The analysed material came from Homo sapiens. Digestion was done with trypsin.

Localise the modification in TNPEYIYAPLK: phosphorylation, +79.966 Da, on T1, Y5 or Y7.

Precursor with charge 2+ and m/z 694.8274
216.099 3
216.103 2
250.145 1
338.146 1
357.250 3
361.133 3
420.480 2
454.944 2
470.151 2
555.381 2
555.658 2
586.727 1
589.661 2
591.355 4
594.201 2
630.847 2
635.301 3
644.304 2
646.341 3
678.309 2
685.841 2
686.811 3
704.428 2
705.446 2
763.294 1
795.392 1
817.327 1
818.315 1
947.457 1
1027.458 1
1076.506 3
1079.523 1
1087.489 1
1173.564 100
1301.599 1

The site turns out to be Y5: TNPEY(ph)IYAPLK. Agreement with y5 at 591.355 and y6 at 704.428 is found for Y5 but not for Y7. b2 at 216.099, y8 at 1076.506 and y9 at 1173.564 will fit Y5 but will not fit T1.

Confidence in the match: secure
What each peak is: 216.099 = b2, 357.250 = y3, 591.355 = y5, 635.301 = y10-H2O++, 644.304 = y10++, 704.428 = y6, 947.457 = y7, 1076.506 = y8, 1173.564 = y9